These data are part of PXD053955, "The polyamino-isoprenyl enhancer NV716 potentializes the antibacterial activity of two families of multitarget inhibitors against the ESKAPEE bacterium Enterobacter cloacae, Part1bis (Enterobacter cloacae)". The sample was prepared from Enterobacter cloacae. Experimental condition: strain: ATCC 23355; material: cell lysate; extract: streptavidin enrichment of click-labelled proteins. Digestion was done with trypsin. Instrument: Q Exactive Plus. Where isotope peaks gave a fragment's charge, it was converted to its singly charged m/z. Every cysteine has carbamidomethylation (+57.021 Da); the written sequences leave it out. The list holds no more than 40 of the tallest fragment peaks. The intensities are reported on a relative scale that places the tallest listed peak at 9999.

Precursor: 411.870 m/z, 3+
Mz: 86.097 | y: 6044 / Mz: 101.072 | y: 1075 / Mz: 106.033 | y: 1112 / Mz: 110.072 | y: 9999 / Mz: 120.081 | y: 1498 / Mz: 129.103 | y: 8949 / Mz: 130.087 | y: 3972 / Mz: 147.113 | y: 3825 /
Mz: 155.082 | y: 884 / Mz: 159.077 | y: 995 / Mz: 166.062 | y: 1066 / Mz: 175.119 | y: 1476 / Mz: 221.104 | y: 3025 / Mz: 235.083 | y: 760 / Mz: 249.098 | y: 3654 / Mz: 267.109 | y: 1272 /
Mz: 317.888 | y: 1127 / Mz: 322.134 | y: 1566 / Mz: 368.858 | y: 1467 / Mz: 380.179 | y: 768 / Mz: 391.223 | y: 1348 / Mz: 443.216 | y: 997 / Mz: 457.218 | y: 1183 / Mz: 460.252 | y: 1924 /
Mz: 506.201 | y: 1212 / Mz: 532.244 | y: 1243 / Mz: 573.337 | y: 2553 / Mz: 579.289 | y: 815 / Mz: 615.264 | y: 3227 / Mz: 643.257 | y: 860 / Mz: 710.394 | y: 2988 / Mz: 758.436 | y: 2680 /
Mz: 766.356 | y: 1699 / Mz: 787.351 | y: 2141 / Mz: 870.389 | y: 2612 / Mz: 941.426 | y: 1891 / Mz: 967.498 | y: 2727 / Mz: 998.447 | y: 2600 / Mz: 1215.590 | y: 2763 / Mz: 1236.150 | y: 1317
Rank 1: EHGEAHLNAGAK
Conf.: firm, 99%
Explained intensity: 66%
Observed mass: 1232.588 Da
Order not shown by the fragments: G3-E4, N8-A11
What each peak is: 86.097 Imm-L/I, 110.072 Imm-H, 129.103 y1-H2O, 130.087 y1-NH3, 147.113 y1, 249.098 b2-H2O, 267.109 b2, 322.134 b6-H2O++, 368.858 y11+++, 391.223 y8++, 460.252 y5, 506.201 b5-H2O, 573.337 y6, 643.257 b6-H2O, 710.394 y7, 870.389 b8-H2O, 941.426 b9-H2O, 967.498 y10, 998.447 b10-H2O